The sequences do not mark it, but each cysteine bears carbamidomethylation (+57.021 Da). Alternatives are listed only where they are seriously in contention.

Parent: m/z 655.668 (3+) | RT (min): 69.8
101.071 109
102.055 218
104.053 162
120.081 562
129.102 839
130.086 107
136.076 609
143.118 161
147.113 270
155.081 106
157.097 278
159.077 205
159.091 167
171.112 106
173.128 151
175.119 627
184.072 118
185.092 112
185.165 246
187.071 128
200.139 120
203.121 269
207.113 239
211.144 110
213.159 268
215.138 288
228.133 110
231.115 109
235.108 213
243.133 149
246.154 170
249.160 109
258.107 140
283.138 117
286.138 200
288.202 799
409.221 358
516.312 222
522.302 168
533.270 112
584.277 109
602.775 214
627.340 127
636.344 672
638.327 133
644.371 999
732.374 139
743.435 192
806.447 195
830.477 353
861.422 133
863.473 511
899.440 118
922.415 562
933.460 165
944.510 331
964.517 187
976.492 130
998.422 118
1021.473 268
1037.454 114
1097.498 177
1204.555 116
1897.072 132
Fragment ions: y1 +R = 175.119 | y2 +I = 288.202 | y4 +LD = 516.312 | y5 +Q = 644.371 | y6 +V = 743.435 | y7 +S = 830.477 | y8 +N = 944.510 | y9(2+) +V = 522.302 | b8 = 922.415 | b9 +V = 1021.473 | y5-NH3 = 627.340 | b11-H2O = 1204.555 | b11-H2O(2+) = 602.775 | imm(Q) = 101.071 | imm(E) = 102.055 | imm(Y) = 136.076
Ranking:
* KIYGETDDVNSVQLDIR: 0.99
Calculated mass: 1963.9851 Da | Bond coverage: 8 of 16 | Neutral mass: 1963.982 Da | Order not shown by the fragments: K1-D8, L14-D15

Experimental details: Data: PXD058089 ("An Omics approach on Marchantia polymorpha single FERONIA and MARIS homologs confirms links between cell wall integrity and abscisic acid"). Species sampled: Marchantia polymorpha. Sample details: run type: fraction series; material: thallus with rhizoids; pooled conditions: Tak-1, Tak-2, Mpfer-1, Mpmri-1; extract: strong cation exchange fractionation; fraction: SCX fraction 7. The protease used was trypsin. For these measurements the instrument was Q Exactive Plus and fragmentation was done by HCD.